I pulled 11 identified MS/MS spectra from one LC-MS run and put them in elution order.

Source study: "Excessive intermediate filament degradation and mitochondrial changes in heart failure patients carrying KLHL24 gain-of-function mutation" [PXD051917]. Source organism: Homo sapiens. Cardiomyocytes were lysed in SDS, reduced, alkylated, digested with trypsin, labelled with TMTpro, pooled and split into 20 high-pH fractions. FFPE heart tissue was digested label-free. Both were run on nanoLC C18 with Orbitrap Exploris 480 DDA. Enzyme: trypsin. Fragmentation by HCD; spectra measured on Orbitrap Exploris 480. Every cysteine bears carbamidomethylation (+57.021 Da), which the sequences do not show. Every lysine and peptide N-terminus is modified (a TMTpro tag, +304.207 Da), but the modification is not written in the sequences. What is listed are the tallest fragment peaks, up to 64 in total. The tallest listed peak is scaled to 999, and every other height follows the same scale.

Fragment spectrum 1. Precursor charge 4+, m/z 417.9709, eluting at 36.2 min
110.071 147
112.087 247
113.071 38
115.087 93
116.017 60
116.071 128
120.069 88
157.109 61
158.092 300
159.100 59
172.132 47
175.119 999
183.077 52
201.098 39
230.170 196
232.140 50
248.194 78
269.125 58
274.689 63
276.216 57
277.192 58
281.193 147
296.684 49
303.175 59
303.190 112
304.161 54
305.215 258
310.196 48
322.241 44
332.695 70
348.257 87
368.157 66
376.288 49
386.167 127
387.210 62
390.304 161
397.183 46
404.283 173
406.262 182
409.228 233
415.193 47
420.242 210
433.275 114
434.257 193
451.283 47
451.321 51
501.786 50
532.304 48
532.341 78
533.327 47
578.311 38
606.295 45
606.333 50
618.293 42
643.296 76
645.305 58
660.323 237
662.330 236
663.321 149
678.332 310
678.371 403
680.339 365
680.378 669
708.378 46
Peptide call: DCSHREEK
ID confidence: 90%
Modifications: only the fixed ones | Chemical formula: C56[13C]14H115N17[15N]4O23S | Calculated monoisotopic mass: 1667.8546 Da | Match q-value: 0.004 | From protein: Ras-responsive element-binding protein 1 (RREB1, Q92766) | Organism: Homo sapiens | Observed mass: 1667.854 Da
Interpreted peaks:
  110.071 Imm-H
  112.087 Imm-R-NH3
  305.215 intact tag
  420.242 b1
  451.321 y1
  501.786 y5++

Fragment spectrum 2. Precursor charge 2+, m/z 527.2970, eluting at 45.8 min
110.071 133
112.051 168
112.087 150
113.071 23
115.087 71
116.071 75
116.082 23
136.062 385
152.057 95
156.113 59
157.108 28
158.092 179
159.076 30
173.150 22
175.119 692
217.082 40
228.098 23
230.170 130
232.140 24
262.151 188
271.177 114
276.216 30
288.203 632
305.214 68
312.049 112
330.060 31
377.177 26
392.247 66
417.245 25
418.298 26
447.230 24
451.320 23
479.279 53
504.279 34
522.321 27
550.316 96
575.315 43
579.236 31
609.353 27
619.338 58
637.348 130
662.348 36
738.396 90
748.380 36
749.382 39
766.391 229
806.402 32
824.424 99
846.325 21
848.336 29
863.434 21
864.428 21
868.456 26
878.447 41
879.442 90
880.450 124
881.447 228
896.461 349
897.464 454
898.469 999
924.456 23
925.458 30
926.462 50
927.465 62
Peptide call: SSASELR
ID confidence: 99%
Modifications: only the fixed ones | Chemical formula: C37[13C]7H77N11[15N]2O16 | Calculated monoisotopic mass: 1052.5787 Da | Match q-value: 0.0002 | From protein: Protein FAM171A2 (FAM171A2, A8MVW0) | Organism: Homo sapiens | Observed mass: 1052.579 Da
Interpreted peaks:
  112.087 Imm-R-NH3
  157.108 y1-H2O
  158.092 y1-NH3
  175.119 y1
  271.177 y2-NH3
  288.203 y2
  305.214 intact tag
  392.247 b1
  417.245 y3
  479.279 b2
  504.279 y4
  522.321 a3
  550.316 b3
  575.315 y5
  609.353 a4
  619.338 b4-H2O
  637.348 b4
  662.348 y6
  738.396 a5
  748.380 b5-H2O
  766.391 b5

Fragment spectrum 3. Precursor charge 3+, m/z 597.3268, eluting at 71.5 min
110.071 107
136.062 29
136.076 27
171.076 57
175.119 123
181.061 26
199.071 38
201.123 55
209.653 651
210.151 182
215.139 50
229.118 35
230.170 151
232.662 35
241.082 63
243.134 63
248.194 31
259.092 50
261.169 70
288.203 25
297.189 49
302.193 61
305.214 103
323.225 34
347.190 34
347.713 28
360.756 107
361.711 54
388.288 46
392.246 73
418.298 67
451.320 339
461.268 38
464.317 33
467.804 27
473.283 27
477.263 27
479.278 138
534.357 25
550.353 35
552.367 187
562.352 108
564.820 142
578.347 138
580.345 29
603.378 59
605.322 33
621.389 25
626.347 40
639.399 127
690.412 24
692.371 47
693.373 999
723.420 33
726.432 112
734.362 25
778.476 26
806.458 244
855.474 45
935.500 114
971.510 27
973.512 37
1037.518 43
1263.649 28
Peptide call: SSVDLEESSTK
ID confidence: 99%
Modifications: only the fixed ones | Chemical formula: C63[13C]14H130N14[15N]4O29 | Calculated monoisotopic mass: 1788.9602 Da | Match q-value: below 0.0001 | From protein: Biorientation of chromosomes in cell division protein 1-like 1 (BOD1L1, Q8NFC6) | Organism: Homo sapiens | Observed mass: 1788.959 Da
Interpreted peaks:
  201.123 internal DL-CO
  215.139 internal LE-CO
  229.118 internal DL
  241.082 internal EE-H2O
  243.134 internal LE
  259.092 internal EE
  305.214 intact tag
  392.246 b1
  451.320 y1
  461.268 b2-H2O
  479.278 b2
  534.357 y2-H2O
  550.353 a3
  552.367 y2
  578.347 b3
  621.389 y3-H2O
  639.399 y3
  693.373 b4
  726.432 y4
  806.458 b5
  855.474 y5
  935.500 b6

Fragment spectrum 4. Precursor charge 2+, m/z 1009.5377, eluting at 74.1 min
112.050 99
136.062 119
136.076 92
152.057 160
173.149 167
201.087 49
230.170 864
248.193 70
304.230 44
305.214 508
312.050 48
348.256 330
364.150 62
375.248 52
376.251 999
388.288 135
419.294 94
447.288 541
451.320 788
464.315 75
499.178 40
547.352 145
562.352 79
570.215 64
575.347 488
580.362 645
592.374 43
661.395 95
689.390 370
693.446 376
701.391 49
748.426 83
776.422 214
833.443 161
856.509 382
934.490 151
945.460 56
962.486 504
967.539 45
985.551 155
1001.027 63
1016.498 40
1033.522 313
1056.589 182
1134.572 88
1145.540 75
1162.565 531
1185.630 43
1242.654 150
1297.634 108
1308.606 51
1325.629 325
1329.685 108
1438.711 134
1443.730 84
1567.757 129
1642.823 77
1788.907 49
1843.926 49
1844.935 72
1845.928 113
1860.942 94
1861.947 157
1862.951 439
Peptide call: AAQNSGEAEYIEK
ID confidence: 99%
Modifications: only the fixed ones | Chemical formula: C75[13C]14H142N18[15N]4O30 | Calculated monoisotopic mass: 2017.0613 Da | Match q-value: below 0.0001 | From protein: Laminin subunit beta-1 (LAMB1, P07942) | Organism: Homo sapiens | Observed mass: 2017.061 Da
Interpreted peaks:
  136.076 Imm-Y
  201.087 internal EA
  305.214 intact tag
  348.256 a1
  364.150 internal AEY
  376.251 b1
  419.294 a2
  447.288 b2
  451.320 y1
  547.352 a3
  562.352 y2-H2O
  575.347 b3
  580.362 y2
  661.395 a4
  689.390 b4
  693.446 y3
  748.426 a5
  776.422 b5
  833.443 b6
  856.509 y4
  934.490 a7
  945.460 b7-NH3
  962.486 b7
  967.539 y5-H2O
  985.551 y5
  1001.027 precursor-NH3++
  1016.498 b8-NH3
  1033.522 b8
  1056.589 y6
  1134.572 a9
  1145.540 b9-NH3
  1162.565 b9
  1185.630 y7
  1242.654 y8
  1297.634 a10
  1308.606 b10-NH3
  1325.629 b10
  1329.685 y9
  1438.711 b11
  1443.730 y10
  1567.757 b12
  1642.823 y12

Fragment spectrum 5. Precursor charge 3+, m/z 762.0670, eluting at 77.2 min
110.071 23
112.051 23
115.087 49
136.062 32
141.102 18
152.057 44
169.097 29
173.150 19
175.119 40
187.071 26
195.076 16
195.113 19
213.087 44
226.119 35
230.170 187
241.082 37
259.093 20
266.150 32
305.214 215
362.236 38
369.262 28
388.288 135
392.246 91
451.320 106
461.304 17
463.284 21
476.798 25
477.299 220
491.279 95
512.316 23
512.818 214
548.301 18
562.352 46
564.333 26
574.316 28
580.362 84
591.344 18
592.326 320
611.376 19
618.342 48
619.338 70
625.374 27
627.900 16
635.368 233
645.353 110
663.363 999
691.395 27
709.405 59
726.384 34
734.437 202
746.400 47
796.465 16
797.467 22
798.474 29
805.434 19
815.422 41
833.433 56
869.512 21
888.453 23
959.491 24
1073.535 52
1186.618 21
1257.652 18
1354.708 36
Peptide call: SPEQSPPAINANTLQQER
ID confidence: 90%
Modifications: only the fixed ones | Chemical formula: C90[13C]7H159N27[15N]2O34 | Calculated monoisotopic mass: 2283.1780 Da | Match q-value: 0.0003 | From protein: Lysosomal cholesterol signaling protein (GPR155, Q7Z3F1) | Organism: Homo sapiens | Observed mass: 2283.179 Da
Interpreted peaks:
  175.119 y1
  305.214 intact tag
  392.246 b1
  461.304 a2
  618.342 b3
  726.384 y13++
  746.400 b4
  805.434 a5
  815.422 b5-H2O
  833.433 b5
  888.453 y7
  959.491 y8
  1073.535 y9
  1186.618 y10
  1257.652 y11
  1354.708 y12

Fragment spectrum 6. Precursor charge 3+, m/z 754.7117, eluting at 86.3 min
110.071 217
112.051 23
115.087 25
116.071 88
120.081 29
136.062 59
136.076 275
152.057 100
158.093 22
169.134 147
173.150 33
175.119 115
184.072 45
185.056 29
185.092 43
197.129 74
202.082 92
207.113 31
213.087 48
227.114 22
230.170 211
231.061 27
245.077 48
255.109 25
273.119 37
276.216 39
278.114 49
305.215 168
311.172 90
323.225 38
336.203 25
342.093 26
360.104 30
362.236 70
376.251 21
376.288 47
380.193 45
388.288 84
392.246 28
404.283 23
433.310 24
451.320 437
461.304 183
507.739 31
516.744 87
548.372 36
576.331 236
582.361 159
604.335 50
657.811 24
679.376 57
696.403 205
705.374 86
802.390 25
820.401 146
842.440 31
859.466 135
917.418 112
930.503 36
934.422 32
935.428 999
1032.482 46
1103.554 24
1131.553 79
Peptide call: GVDEDDPVNSAYNMK
ID confidence: 99%
Modifications: only the fixed ones | Chemical formula: C84[13C]14H154N20[15N]4O34S | Calculated monoisotopic mass: 2261.1131 Da | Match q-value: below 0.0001 | From protein: Spatacsin (SPG11, Q96JI7) | Organism: Homo sapiens | Observed mass: 2261.113 Da
Interpreted peaks:
  136.076 Imm-Y
  169.134 internal PV-CO
  184.072 internal NS-H2O
  185.092 internal DP-CO
  197.129 internal PV
  202.082 internal NS
  213.087 internal DP
  231.061 internal DD
  245.077 internal DE
  255.109 internal NSA-H2O
  273.119 internal NSA
  278.114 internal YN
  305.215 intact tag
  311.172 internal PVN
  342.093 internal DED-H2O
  360.104 internal DED
  362.236 b1
  433.310 a2
  451.320 y1
  461.304 b2
  576.331 b3
  582.361 y2
  679.376 y3-NH3
  696.403 y3
  705.374 b4
  802.390 b5-H2O
  820.401 b5
  842.440 y4-NH3
  859.466 y4
  917.418 b6-H2O
  930.503 y5
  935.428 b6
  1032.482 b7
  1103.554 a8
  1131.553 b8

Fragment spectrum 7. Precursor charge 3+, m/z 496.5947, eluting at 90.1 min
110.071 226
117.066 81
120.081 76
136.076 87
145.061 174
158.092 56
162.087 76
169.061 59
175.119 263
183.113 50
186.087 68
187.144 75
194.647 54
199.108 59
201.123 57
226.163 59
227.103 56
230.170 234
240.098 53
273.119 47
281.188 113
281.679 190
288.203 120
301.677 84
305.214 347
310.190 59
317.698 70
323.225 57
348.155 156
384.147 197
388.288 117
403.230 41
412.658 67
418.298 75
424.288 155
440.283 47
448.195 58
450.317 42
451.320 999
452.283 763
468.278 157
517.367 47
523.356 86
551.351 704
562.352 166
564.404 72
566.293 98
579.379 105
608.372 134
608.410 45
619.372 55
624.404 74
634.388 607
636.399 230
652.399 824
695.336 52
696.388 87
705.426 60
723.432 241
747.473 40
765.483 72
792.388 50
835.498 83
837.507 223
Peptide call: YLDPEYIDR
ID confidence: 90%
Modifications: only the fixed ones | Chemical formula: C62[13C]7H103N13[15N]2O21 | Calculated monoisotopic mass: 1486.7628 Da | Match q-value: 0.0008 | From protein: Dynactin subunit 3 (DCTN3, O75935) | Organism: Homo sapiens | Observed mass: 1486.762 Da
Interpreted peaks:
  136.076 Imm-Y
  158.092 y1-NH3
  175.119 y1
  273.119 y2-NH3
  305.214 intact tag
  403.230 y3
  440.283 a1
  468.278 b1
  566.293 y4
  695.336 y5
  696.388 b3
  792.388 y6
Likely also present: FVTISGQK/3 at m/z 496.64, with y1 451.320, b2 551.351, y2 579.379, y3 636.399, b3 652.399, y4 723.432, b4 765.483

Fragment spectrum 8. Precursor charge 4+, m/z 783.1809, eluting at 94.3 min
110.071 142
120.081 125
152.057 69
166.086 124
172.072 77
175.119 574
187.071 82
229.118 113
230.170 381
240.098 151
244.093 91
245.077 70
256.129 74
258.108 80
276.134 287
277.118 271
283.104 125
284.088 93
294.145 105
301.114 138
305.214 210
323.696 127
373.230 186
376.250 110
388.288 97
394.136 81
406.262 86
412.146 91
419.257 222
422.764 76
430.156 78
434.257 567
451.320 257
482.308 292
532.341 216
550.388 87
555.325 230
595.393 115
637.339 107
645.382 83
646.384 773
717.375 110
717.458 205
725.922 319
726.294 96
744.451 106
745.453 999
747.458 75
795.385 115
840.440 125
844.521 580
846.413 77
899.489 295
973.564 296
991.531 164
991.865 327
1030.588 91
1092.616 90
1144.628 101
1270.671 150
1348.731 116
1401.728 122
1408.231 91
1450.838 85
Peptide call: EPGEESQKADVLEGTAERLPPIR
ID confidence: 90%
Modifications: only the fixed ones | Chemical formula: C123[13C]14H227N33[15N]4O45 | Calculated monoisotopic mass: 3128.6963 Da | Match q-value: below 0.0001 | From protein: Myosin light chain kinase 3 (MYLK3, Q32MK0) | Organism: Homo sapiens | Observed mass: 3128.694 Da
Interpreted peaks:
  175.119 y1
  305.214 intact tag
  376.250 y6++
  406.262 a1
  434.257 b1
  482.308 y4
  555.325 y10++
  595.393 y5
  717.375 b4
  725.922 y13++
  840.440 b10++
  846.413 b5
  899.489 y22+++
  1092.616 y10-NH3
  1348.731 y22++
  1450.838 y13

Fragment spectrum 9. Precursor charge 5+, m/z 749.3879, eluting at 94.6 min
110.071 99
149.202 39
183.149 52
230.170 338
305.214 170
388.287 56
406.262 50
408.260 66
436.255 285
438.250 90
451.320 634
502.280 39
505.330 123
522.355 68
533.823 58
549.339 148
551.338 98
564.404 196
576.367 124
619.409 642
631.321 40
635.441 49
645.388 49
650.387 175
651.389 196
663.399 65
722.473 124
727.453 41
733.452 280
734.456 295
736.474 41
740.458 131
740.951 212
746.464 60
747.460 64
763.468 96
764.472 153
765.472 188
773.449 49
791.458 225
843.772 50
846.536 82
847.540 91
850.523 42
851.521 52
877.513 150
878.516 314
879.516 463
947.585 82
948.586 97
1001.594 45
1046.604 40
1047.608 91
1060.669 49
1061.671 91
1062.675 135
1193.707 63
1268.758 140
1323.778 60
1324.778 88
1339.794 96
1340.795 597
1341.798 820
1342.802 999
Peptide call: TVASQPISTQTLVEGENDEQSSTDQASAIK
ID confidence: 90%
Modifications: only the fixed ones | Chemical formula: C144[13C]14H262N38[15N]4O61 | Calculated monoisotopic mass: 3741.9042 Da | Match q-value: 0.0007 | From protein: E3 ubiquitin-protein ligase UBR4 (UBR4, Q5T4S7) | Organism: Homo sapiens | Observed mass: 3741.903 Da
Interpreted peaks:
  305.214 intact tag
  406.262 b1
  451.320 y1
  505.330 b2
  564.404 y2
  576.367 b3
  635.441 y3
  645.388 b4-H2O
  663.399 b4
  722.473 y4
  773.449 b5-H2O
  791.458 b5
  1001.594 b7
Likely also present: MLTINPAK/2 at m/z 748.46, with y2 522.355, b2 549.339, y3 619.409, b3 650.387, y4 733.452, b4 763.468, y5 846.536, b5 877.513, y6 947.585, y7 1060.669

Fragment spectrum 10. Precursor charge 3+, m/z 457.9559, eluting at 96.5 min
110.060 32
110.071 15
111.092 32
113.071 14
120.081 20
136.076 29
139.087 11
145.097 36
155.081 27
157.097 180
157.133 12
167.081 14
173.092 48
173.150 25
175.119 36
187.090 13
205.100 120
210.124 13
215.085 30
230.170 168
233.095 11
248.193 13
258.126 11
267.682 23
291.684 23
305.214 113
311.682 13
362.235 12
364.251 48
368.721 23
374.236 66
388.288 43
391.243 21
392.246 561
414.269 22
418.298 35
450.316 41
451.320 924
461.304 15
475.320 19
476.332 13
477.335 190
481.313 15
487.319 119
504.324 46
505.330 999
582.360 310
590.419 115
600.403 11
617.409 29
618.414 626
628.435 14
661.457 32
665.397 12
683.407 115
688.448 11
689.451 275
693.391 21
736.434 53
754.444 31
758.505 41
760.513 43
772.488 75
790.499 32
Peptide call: SLLATMK
ID confidence: 99%
Modifications: only the fixed ones | Chemical formula: C49[13C]14H112N10[15N]4O16S | Calculated monoisotopic mass: 1370.8453 Da | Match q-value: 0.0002 | From protein: Desmoplakin (DSP, P15924) | Organism: Homo sapiens | Observed mass: 1370.846 Da
Interpreted peaks:
  145.097 internal AT-CO
  155.081 internal AT-H2O
  173.092 internal AT
  205.100 internal TM-CO
  215.085 internal TM-H2O
  233.095 internal TM
  291.684 y2++
  305.214 intact tag
  364.251 a1
  368.721 y4-H2O++
  392.246 b1
  451.320 y1
  477.335 a2
  487.319 b2-H2O
  505.330 b2
  582.360 y2
  590.419 a3
  600.403 b3-H2O
  618.414 b3
  661.457 a4
  665.397 y3-H2O
  683.407 y3
  689.451 b4
  736.434 y4-H2O
  754.444 y4
  772.488 b5-H2O
  790.499 b5

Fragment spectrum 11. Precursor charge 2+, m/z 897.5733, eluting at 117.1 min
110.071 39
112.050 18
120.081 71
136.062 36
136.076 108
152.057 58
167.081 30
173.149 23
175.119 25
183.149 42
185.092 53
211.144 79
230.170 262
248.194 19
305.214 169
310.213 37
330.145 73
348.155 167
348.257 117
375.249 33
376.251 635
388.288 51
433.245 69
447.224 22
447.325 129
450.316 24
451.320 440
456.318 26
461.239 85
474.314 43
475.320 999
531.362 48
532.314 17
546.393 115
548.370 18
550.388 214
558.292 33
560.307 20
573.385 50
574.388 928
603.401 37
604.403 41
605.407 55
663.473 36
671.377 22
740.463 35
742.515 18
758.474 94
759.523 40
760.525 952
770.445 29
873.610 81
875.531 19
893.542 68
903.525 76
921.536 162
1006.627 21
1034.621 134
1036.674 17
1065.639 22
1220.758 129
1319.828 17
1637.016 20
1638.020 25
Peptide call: AVVPSYIPLVK
ID confidence: 99%
Modifications: only the fixed ones | Chemical formula: C74[13C]14H146N14[15N]4O20 | Calculated monoisotopic mass: 1793.1312 Da | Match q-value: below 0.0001 | From protein: Oxygen-dependent coproporphyrinogen-III oxidase, mitochondrial (CPOX, P36551) | Organism: Homo sapiens | Observed mass: 1793.132 Da
Interpreted peaks:
  136.076 Imm-Y
  167.081 internal PS-H2O
  183.149 internal IP-CO
  185.092 internal PS
  211.144 internal IP
  305.214 intact tag
  310.213 internal PLV
  330.145 internal PSY-H2O
  348.155 internal PSY
  348.257 a1
  376.251 b1
  447.224 internal VPSY
  447.325 a2
  451.320 y1
  461.239 internal PSYI
  475.320 b2
  546.393 a3
  550.388 y2
  558.292 internal PSYIP
  574.388 b3
  663.473 y3
  671.377 internal PSYIPL
  740.463 b5-H2O
  742.515 y4-H2O
  758.474 b5
  760.525 y4
  873.610 y5
  893.542 a6
  903.525 b6-H2O
  921.536 b6
  1006.627 a7
  1034.621 b7
  1036.674 y6
  1220.758 y8
  1319.828 y9